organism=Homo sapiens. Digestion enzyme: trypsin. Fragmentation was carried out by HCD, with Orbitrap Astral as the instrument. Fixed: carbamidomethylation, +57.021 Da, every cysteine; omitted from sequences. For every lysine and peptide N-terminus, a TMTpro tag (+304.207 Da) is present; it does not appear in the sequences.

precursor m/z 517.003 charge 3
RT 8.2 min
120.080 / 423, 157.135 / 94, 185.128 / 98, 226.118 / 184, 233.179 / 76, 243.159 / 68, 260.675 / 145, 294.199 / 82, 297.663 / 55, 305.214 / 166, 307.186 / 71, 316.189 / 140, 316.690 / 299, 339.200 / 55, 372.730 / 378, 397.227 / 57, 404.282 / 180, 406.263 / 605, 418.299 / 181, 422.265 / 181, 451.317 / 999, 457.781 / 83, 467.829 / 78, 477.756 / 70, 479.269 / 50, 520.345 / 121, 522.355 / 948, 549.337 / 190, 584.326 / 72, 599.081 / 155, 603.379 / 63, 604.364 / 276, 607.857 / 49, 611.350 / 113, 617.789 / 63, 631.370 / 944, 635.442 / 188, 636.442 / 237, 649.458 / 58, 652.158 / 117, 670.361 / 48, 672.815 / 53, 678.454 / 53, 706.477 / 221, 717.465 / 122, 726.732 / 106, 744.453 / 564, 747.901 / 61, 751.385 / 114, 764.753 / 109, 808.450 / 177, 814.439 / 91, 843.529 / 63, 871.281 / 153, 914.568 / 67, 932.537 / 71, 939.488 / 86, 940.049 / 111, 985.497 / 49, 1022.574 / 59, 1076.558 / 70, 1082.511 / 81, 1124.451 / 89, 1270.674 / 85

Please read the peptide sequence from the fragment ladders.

The precursor sits at m/z 517.003 with charge 3+, so the neutral mass is 1547.987 Da.

y ladder, read from the C-terminal end, beginning with water plus a proton (19.018):
y1 451.317: +432.299 = K(+304.21)
y2 522.355: +71.038 = A
y3 635.442: +113.087 = L/I
y4 706.477: +71.035 = A
Taking the last y ion from MH+ leaves 842.52 = residues not identified by this step

Starting from a proton (1.007), the b series reads from the N-terminus:
b1 406.263: +405.256 = T with the terminal +304.21
b3 631.370: +225.107 = a mass that would fit P + Q
b4 744.453: +113.083 = L/I
b5 843.529: +99.076 = V
b6 914.568: +71.039 = A
Final b -> MH+ less water: 616.42 = residues not identified by this step

Partial sequence: T(225.107 Da)LVALAK. L is written for L/I.

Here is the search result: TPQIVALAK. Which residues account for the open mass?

- PQ: calculated 225.111, observed 225.107
The whole peptide comes to 1547.990 Da, against 1547.987 measured.

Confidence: 0.99
Assigned peaks:
157.135 internal-AL-CO
185.128 internal-AL
226.118 internal-PQ
305.214 tag ion
339.200 internal-PQI
406.263 b1+
451.317 y1+
522.355 y2+
603.379 a3+
631.370 b3+
635.442 y3+
706.477 y4+
744.453 b4+
843.529 b5+
914.568 b6+